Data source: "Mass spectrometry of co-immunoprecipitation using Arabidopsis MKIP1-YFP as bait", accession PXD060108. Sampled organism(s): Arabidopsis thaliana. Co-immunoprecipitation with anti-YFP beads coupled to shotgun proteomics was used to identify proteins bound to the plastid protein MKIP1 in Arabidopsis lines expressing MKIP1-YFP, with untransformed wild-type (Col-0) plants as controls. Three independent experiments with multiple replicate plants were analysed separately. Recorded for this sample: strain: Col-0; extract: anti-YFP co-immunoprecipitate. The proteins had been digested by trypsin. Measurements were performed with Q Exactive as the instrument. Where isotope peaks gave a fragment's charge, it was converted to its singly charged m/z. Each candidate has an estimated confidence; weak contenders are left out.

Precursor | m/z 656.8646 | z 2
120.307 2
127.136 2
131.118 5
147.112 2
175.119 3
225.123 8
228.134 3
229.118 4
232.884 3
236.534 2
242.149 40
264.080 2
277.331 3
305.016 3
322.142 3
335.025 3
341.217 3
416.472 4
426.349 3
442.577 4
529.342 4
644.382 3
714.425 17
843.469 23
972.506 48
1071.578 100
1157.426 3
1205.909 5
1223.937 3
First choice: LQVEEANAAVIR [99%]
Matched intensity: 82% | Observed mass: 1311.715 Da
Peaks accounted for:
120.307 2 unknown
127.136 2 unknown
131.118 5 unknown
147.112 2 unknown
175.119 3 y1
225.123 8 b2-NH3
228.134 3 internal QV
229.118 4 internal VE
232.884 3 unknown
236.534 2 unknown
242.149 40 b2
264.080 2 unknown
277.331 3 unknown
305.016 3 unknown
322.142 3 unknown
335.025 3 unknown
341.217 3 b3
416.472 4 unknown
426.349 3 unknown
442.577 4 unknown
529.342 4 y5
644.382 3 unknown
714.425 17 y7
843.469 23 y8
972.506 48 y9
1071.578 100 y10
1157.426 3 unknown
1205.909 5 unknown
1223.937 3 unknown